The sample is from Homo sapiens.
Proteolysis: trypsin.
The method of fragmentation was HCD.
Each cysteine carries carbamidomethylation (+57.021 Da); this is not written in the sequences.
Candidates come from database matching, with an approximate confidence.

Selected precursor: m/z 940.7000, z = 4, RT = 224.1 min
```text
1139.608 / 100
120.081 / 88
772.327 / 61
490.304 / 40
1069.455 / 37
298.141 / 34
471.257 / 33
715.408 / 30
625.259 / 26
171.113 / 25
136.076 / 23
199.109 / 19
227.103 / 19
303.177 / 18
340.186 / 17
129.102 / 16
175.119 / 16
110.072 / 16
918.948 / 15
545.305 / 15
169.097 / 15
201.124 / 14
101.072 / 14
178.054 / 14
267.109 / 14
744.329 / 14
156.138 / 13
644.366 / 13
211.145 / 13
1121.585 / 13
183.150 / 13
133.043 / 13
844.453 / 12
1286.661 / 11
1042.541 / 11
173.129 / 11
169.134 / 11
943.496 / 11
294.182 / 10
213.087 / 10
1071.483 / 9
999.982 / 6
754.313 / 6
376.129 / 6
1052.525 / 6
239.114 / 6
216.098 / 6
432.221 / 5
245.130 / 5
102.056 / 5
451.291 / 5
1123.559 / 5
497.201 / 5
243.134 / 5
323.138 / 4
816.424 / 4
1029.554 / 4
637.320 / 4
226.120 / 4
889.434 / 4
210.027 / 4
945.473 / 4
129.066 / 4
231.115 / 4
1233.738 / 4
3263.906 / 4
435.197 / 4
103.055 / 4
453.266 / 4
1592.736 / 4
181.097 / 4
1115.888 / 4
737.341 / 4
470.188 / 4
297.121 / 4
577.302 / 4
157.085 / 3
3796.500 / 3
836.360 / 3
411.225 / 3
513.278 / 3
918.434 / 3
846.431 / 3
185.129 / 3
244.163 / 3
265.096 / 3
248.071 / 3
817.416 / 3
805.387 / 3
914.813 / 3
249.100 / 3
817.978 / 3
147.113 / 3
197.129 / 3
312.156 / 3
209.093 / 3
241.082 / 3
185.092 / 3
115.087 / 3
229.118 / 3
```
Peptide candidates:
#1 HETEQFPAEPLELAKDYVCSQ(deam)FPTPEAVLEGAR - 75%
#2 HETEQFPAEPLELAKDYVCSQFPTPEAVLEGAR isolated at M+1 - 25%
Either deamidation, or the instrument picked a heavier isotope.
Protein match: Transcription elongation factor SPT6 (SUPT6H, Q7KZ85)
Observed mass: 3758.771 Da
Explained peaks for the leading candidate: 101.07 -> imm(Q); 102.06 -> imm(E); 110.07 -> imm(H); 120.08 -> imm(F); 129.07 -> internal GA; 133.04 -> imm(C(cam)); 136.08 -> imm(Y); 169.10 -> internal PA; 171.11 -> internal AV; 175.12 -> y1; 181.10 -> internal PT-H2O; 183.15 -> internal PL-CO; 185.13 -> internal LA; 199.11 -> internal PT; 209.09 -> internal EP-H2O; 211.15 -> internal PL; 227.10 -> internal EP; 239.11 -> a2; 243.13 -> internal LE; 245.13 -> internal FP; 248.07 -> internal CS; 249.10 -> b4 2+; 267.11 -> b2; 298.14 -> internal PAE; 303.18 -> y3; 340.19 -> internal EPL; 411.23 -> internal AEPL; 432.22 -> y4; 435.20 -> b7 2+; 471.26 -> y9 2+; 497.20 -> b4; 545.31 -> y5; 625.26 -> b5; 637.32 -> internal PAEPLE; 644.37 -> y6; 715.41 -> y7; 744.33 -> a6; 754.31 -> b6-H2O; 772.33 -> b6; 844.45 -> y8; 918.43 -> b16 2+; 999.98 -> b17 2+; 1042.54 -> y10; 1069.46 -> b9; 1121.59 -> y11-H2O; 1139.61 -> y11; 1286.66 -> y12; 1592.74 -> b14